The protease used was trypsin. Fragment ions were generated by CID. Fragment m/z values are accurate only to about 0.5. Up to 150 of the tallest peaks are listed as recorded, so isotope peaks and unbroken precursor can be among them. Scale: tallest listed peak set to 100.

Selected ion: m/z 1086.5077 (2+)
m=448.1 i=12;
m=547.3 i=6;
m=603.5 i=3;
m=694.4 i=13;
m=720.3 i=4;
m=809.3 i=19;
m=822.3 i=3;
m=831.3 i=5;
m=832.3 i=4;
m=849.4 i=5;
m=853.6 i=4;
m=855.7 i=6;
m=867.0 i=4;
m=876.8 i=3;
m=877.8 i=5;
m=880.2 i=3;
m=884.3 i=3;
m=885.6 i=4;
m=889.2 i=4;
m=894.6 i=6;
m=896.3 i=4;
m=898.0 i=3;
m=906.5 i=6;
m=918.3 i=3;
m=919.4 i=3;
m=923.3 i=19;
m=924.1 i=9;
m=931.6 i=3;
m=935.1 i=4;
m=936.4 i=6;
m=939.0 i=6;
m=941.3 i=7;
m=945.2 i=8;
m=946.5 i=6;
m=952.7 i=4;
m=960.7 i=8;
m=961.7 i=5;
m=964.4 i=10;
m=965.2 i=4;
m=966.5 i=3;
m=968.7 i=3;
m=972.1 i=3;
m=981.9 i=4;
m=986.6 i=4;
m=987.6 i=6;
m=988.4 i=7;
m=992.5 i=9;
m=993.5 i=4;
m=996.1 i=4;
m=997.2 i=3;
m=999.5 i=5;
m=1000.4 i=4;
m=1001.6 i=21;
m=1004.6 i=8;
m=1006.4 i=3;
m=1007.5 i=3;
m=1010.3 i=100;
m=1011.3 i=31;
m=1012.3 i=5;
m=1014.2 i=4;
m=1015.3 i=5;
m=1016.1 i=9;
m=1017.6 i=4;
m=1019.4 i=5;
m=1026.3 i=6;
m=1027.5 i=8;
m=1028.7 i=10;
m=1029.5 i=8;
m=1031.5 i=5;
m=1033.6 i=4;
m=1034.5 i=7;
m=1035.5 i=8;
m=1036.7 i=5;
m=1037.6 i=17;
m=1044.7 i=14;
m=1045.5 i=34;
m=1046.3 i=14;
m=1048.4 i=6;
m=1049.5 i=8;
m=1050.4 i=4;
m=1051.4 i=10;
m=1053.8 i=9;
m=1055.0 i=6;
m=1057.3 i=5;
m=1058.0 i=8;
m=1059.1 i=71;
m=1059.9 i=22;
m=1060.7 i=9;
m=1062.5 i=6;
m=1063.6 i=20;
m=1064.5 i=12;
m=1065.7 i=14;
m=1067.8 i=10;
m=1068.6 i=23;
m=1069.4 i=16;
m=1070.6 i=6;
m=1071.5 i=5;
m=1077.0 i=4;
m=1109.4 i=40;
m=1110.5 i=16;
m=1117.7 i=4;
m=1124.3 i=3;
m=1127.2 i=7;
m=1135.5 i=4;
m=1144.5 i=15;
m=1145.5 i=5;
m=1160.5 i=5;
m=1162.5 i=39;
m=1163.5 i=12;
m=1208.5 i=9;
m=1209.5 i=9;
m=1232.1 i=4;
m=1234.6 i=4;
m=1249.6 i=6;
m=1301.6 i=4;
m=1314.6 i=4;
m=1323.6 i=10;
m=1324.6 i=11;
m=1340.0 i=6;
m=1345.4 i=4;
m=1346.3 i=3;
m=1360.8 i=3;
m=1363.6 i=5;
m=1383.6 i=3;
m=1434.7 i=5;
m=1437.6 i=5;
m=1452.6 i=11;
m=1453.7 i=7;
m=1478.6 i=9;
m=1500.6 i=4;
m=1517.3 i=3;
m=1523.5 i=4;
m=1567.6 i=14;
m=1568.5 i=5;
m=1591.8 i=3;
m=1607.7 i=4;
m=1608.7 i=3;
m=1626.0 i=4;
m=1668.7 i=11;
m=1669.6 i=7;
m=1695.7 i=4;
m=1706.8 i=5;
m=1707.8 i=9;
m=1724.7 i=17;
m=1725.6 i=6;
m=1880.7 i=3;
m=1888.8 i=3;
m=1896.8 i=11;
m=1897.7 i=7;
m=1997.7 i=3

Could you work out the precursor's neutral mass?
By the relation M = (m/z − 1.00728) × 2, M is 2171.001 Da.

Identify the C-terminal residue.
Arginine (R).

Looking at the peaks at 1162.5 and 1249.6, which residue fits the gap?
Gap 87.1: serine (S), residue mass 87.0.

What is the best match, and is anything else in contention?
GILGYTDEDVVSNDFVGDTR (99%)

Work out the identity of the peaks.
448.1 -> y4, 547.3 -> y5, 694.4 -> y6, 720.3 -> b7, 809.3 -> y7, 831.3 -> b8-H2O, 849.4 -> b8, 923.3 -> y8, 964.4 -> b9, 965.2 -> b9 isotope, 992.5 -> y9-H2O or y18-H2O++, 1001.6 -> y18++, 1010.3 -> y9, 1011.3 -> y9 isotope, 1045.5 -> b10-H2O, 1063.6 -> b10, 1064.5 -> b10 isotope, 1109.4 -> y10, 1110.5 -> y10 isotope, 1144.5 -> b11-H2O, 1145.5 -> b11-H2O isotope, 1162.5 -> b11, 1163.5 -> b11 isotope, 1208.5 -> y11, 1249.6 -> b12, 1323.6 -> y12, 1363.6 -> b13, 1434.7 -> y13-H2O, 1452.6 -> y13, 1453.7 -> y13 isotope, 1478.6 -> b14, 1567.6 -> y14, 1568.5 -> y14 isotope, 1607.7 -> b15-H2O, 1668.7 -> y15, 1669.6 -> y15 isotope, 1706.8 -> b16-H2O, 1724.7 -> b16, 1725.6 -> b16 isotope, 1888.8 -> y17, 1896.8 -> b18, 1897.7 -> b18 isotope

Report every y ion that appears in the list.
y4, y5, y6, y7, y8, y9, y10, y11, y12, y13, y14, y15, y17 and y18.

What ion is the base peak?
Ion: y9. m/z: 1010.3. Corresponds to the last 9 residues (SNDFVGDTR), charge 1+.